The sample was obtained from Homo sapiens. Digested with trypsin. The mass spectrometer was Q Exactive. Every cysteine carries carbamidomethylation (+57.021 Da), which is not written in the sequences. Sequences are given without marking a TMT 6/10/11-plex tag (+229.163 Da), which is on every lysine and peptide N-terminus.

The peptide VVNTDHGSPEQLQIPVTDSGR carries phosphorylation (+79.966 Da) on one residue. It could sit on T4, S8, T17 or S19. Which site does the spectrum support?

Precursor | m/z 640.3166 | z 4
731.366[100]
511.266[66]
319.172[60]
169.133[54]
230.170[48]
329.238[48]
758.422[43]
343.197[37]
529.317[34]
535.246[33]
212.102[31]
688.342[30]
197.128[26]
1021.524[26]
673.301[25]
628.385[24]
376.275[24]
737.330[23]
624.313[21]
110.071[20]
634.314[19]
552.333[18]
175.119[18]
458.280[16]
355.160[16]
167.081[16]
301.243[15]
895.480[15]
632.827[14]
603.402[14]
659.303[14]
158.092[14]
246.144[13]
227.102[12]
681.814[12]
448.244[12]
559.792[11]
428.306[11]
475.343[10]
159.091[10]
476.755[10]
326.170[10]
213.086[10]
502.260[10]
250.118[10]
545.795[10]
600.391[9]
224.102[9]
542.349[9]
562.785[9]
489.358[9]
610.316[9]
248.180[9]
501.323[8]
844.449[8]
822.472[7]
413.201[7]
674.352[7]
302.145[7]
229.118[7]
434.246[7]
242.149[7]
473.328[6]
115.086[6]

The modified residue is S8: VVNTDHGS(ph)PEQLQIPVTDSGR. The modification must be on S8, not on T4, to fit b6++ at 448.244, b5 at 758.422 and b6 at 895.480. Fits S8, not T17: y5 at 535.246, b10++ at 673.301 and y7 at 731.366. There is a fit between y3 at 319.172, y5 at 535.246 and y7 at 731.366 and S8, and none between y3 at 319.172, y5 at 535.246 and y7 at 731.366 and S19.

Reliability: 99%
Fragment ions: y1 at 175.119, y3 at 319.172, y5 at 535.246, y6 at 634.314, y7 at 731.366, y8 at 844.449, b1 at 329.238, b2 at 428.306, b3 at 542.349, b5 at 758.422, b6 at 895.480, b6++ at 448.244, b7++ at 476.755, b10++ at 673.301, b11++ at 737.330, y1-NH3 at 158.092, y3-NH3 at 302.145, b8-H3PO4 at 1021.524, b8-H3PO4++ at 511.266, b9-H3PO4++ at 559.792, b10-H3PO4++ at 624.313, b11-H3PO4++ at 688.342, a1 at 301.243, int PV-CO at 169.133, int PV at 197.128, int PE at 227.102, int QL at 242.149, int PEQ at 355.160, int PVTD at 413.201, immonium H at 110.071, tag ion at 230.170